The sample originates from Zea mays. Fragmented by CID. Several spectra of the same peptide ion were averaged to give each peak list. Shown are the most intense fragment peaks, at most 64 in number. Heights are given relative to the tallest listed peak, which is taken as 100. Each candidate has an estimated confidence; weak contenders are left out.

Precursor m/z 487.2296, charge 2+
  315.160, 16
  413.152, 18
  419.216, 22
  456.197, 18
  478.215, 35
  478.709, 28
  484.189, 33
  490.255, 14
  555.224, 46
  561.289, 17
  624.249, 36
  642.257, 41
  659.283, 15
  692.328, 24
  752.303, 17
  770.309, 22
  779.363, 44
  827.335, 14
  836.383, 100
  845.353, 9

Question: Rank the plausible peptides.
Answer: HGSMAASQGK (near certain, 99%)

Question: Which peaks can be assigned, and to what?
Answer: y4 419.216, y5 490.255, y6 561.289, y7 692.328, y8 779.363, y9 836.383, b4 413.152, b5 484.189, b6 555.224, b7 642.257, b8 770.309, b9 827.335, y3-17 315.160, b7-18 624.249, b8-18 752.303, a5 456.197, parent-18(2+) 478.215, parent-17(2+) 478.709

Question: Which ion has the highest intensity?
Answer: What appears at m/z 836.383 is y9, namely the last 9 residues (GSMAASQGK), charge 1+.

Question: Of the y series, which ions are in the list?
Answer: y4, y5, y6, y7, y8 and y9.

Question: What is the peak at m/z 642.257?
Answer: m/z 642.257, ion b7, the first 7 residues (HGSMAAS), charge 1+.

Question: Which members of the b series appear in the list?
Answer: b4, b5, b6, b7, b8 and b9.